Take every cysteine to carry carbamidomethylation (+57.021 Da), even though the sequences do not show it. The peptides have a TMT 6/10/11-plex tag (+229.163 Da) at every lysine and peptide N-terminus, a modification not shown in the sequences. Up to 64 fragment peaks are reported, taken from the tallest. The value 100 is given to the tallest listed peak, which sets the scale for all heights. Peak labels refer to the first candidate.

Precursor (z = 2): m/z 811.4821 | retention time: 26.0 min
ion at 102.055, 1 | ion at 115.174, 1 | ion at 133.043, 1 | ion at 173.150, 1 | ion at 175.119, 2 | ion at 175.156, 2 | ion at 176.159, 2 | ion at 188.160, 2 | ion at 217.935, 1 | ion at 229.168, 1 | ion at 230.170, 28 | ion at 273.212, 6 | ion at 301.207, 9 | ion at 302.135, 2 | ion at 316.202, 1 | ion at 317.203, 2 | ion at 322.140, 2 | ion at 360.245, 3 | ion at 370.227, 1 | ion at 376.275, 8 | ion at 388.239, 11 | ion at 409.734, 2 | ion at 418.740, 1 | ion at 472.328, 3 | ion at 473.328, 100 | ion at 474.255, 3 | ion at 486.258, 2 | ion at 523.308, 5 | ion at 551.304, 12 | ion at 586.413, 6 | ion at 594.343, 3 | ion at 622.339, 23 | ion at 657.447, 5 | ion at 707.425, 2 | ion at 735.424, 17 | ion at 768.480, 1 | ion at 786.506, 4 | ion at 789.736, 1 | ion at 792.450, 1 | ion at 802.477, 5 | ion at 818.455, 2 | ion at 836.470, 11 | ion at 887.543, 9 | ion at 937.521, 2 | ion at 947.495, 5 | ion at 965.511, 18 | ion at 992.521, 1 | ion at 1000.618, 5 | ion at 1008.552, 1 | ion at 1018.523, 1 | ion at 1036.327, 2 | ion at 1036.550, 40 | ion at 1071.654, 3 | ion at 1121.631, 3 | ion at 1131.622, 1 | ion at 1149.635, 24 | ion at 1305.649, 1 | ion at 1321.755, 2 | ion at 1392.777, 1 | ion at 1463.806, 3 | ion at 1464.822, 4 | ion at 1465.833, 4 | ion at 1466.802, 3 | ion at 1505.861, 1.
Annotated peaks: 376.275 y1, 473.328 y2, 586.413 y3, 657.447 y4, 887.543 y6, 1000.618 y7, 1071.654 y8, 1321.755 y10, 301.207 b1, 388.239 b2, 551.304 b3, 622.339 b4, 735.424 b5, 836.470 b6, 965.511 b7, 1036.550 b8, 1149.635 b9, 768.480 y5-H2O, 370.227 b2-H2O, 818.455 b6-H2O, 947.495 b7-H2O, 1131.622 b9-H2O, 273.212 a1, 360.245 a2, 523.308 a3, 594.343 a4, 707.425 a5, 937.521 a7, 1008.552 a8, 802.477 parent-H2O++, 302.135 internal TEA, 322.140 internal SYA, 102.055 E immonium, 230.170 intact tag
Likeliest peptide: ASYALTEAIPK
Estimated confidence: very high, 99%
Modified residues: only the fixed ones
Monoisotopic mass: 1620.9493 Da
Species: Gallus gallus
Observed mass: 1620.950 Da
Order not shown by the fragments: none

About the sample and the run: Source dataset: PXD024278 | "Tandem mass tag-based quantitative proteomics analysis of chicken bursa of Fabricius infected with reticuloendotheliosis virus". Taxon: Gallus gallus. Sample conditions: strain: specific-pathogen-free chicken; material: bursa of Fabricius; fraction: 5. The protease used was trypsin. The fragmentation method was HCD, and the measurements were made on Q Exactive Plus.